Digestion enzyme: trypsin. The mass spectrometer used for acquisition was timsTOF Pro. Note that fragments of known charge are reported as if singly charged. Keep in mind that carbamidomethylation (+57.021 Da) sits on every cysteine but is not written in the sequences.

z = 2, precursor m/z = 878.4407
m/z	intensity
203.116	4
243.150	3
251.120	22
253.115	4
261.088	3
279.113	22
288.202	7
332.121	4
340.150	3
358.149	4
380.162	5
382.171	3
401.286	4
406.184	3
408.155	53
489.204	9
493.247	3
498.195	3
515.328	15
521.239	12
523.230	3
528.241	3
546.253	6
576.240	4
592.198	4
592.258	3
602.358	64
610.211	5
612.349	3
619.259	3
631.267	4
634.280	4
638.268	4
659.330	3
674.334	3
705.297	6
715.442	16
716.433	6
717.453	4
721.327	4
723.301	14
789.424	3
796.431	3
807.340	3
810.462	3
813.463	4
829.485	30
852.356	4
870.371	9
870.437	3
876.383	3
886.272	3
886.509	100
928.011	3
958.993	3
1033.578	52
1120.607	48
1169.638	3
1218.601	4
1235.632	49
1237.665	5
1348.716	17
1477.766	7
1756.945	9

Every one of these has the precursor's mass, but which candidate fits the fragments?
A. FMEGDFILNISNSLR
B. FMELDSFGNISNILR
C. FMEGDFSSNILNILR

Pick B, FMELDSFGNISNILR. The matched b and y ions number 5 for A, 17 for B and 7 for C.

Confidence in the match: high, 99%
Ions assigned: 251.120 is a(2) | 261.088 is internal ME | 279.113 is b(2) | 288.202 is y(2) | 380.162 is a(3) | 401.286 is y(3) | 408.155 is b(3) | 493.247 is a(4) | 515.328 is y(4) | 521.239 is b(4) | 602.358 is y(5) | 705.297 is b(6)-H2O | 715.442 is y(6) | 723.301 is b(6) | 829.485 is y(7) | 852.356 is b(7)-H2O | 870.371 is b(7) | 886.509 is y(8) | 1033.578 is y(9) | 1120.607 is y(10) | 1218.601 is y(11)-NH3 | 1235.632 is y(11) | 1348.716 is y(12) | 1477.766 is y(13)